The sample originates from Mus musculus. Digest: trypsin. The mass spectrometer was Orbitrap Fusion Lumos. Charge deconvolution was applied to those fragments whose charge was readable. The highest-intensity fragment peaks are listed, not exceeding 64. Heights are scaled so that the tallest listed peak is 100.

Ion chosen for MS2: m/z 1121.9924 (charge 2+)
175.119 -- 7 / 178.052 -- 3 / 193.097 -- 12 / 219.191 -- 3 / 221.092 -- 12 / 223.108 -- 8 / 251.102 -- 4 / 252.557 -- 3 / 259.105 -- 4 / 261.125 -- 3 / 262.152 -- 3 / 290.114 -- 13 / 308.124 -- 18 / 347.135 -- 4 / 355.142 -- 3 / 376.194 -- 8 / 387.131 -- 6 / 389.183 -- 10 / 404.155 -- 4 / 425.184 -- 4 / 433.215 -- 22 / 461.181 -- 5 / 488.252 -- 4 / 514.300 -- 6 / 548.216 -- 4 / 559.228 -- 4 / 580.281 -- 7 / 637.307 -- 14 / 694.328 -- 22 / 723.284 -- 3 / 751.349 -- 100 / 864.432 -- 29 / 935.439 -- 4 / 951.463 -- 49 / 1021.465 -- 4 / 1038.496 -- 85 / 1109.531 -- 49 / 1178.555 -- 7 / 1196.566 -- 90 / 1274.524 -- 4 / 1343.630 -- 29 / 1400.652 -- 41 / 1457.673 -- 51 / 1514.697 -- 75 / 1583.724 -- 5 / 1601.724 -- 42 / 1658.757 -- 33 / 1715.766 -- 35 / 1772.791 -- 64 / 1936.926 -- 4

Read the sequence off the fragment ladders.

Converting the precursor at m/z 1121.9924 (2+) to neutral mass gives 2241.970 Da.

y series, C-terminal end first, starting from the mass of water plus a proton (19.018):
y1 175.119: +156.101 = R
y2 262.152: +87.033 = S
y ion 376.194: +114.042 = tentatively N, or G + G
y ion 433.215: +57.021 = G
y ion 580.281: +147.066 = F
y ion 637.307: +57.026 = G
y ion 694.328: +57.021 = G
y ion 751.349: +57.021 = G
y ion 864.432: +113.083 = L/I
y ion 951.463: +87.031 = S
y ion 1038.496: +87.033 = S
y ion 1109.531: +71.035 = A
y ion 1196.566: +87.035 = S
y ion 1343.630: +147.064 = F
y ion 1400.652: +57.022 = G
y ion 1457.673: +57.021 = G
y ion 1514.697: +57.024 = G
y ion 1601.724: +87.027 = S
y ion 1658.757: +57.033 = G
y ion 1715.766: +57.009 = G
y ion 1772.791: +57.025 = G
Last y -> MH+ (whole peptide): 470.19 = a gap, left open

Starting from a proton (1.007), the b series reads from the N-terminus:
b2 221.092: +220.085 = a gap (could be G + Y, in either order)
b3 308.124: +87.032 = S

Given the precursor mass, the b ion at 308.124 and the y ion at 1772.791 break bonds that are 163.07 apart: Y

Result: [220.085 Da]SYGGGSGGGFSASSLGGGFG[114.042 Da]SR, incomplete where a mass is shown. L = Leu or Ile.

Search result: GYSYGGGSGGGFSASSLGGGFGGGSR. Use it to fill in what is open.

220.085 = GY (calculated 220.085)
114.042 = GG (calculated 114.043)
The peptide's calculated mass is 2241.968 Da.

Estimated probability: 0.99
Explained peaks:
m/z 751.349: y9
m/z 1196.566: y14
m/z 1038.496: y12
m/z 1514.697: y18
m/z 1772.791: y22
m/z 1457.673: y17
m/z 1109.531: y13
m/z 951.463: y11
m/z 1601.724: y19
m/z 1400.652: y16
m/z 1715.766: y21
m/z 1658.757: y20
m/z 864.432: y10
m/z 1343.630: y15
m/z 433.215: y5
m/z 694.328: y8
m/z 308.124: b3
m/z 637.307: y7
m/z 290.114: b3-H2O
m/z 193.097: a2
m/z 221.092: b2
m/z 376.194: y4
m/z 223.108: internal YS-CO
m/z 580.281: y6
m/z 1178.555: y14-H2O
m/z 175.119: y1
m/z 1583.724: y19-H2O
m/z 251.102: internal YS
m/z 1021.465: y12-NH3
m/z 259.105: internal GGGS
m/z 262.152: y2